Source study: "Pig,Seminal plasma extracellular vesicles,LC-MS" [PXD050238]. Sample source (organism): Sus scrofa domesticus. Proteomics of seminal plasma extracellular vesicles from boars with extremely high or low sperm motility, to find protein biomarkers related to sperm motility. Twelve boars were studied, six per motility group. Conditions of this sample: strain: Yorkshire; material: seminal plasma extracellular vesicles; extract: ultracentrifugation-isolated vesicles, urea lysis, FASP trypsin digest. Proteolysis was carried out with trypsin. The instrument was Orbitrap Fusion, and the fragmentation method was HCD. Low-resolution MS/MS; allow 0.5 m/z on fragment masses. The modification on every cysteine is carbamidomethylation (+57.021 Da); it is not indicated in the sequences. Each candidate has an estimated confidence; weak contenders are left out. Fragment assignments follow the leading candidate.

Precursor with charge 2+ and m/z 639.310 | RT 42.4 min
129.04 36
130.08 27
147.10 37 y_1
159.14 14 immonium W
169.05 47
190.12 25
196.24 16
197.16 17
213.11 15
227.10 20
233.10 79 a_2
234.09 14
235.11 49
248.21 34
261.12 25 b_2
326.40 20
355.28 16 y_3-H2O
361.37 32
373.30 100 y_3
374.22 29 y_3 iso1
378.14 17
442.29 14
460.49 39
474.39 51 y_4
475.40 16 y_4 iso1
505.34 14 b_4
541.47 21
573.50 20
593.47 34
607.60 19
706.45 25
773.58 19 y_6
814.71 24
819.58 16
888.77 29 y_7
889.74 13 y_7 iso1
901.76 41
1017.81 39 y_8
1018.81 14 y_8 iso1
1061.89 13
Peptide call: M[+15.9949]LEDWITPEK
Est. probability: 0.99
Modified residues: oxidation on M1
Molecular formula: C57H88N12O19S
Monoisotopic mass: 1276.6009 Da
Cleavages seen: 6 of 9
Observed mass: 1276.605 Da
Stretches of unproven order: M1-L2, W5-I6, P8-E9